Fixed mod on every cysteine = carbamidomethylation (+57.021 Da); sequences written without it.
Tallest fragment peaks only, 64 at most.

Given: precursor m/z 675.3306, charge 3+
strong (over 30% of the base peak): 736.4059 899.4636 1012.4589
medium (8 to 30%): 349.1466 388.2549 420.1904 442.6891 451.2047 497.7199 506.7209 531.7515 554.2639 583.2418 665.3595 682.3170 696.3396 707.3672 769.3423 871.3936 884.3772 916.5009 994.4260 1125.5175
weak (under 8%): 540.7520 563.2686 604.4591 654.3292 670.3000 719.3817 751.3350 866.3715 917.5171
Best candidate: KDHSDVSN[+0.9840]QLYANYAIGK
Confidence in the match: 0.99
Mods: deamidation on N8; Elemental formula: C88H134N24O31; Precursor mass error: +2.6 ppm; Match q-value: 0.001; Residues whose order the peaks leave open: K1-D5, N13-Y14, A15-K18
Peak identities: 388.2549 y4, 420.1904 internal-ANYA, 442.6891 b8²⁺, 497.7199 b9-H2O²⁺, 506.7209 b9²⁺, 554.2639 b10-H2O²⁺, 563.2686 b10²⁺, 583.2418 b5, 665.3595 y6, 682.3170 b6, 719.3817 y7-NH3, 736.4059 y7, 751.3350 b7-H2O, 769.3423 b7, 866.3715 b8-H2O, 884.3772 b8, 899.4636 y8, 994.4260 b9-H2O, 1125.5175 b10

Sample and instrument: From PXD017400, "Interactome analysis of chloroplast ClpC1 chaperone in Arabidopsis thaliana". This one is from Arabidopsis thaliana. Recorded for this sample: material: rosette leaf, StrepTactin affinity eluate. The sample was digested using trypsin. Data were collected on Q Exactive.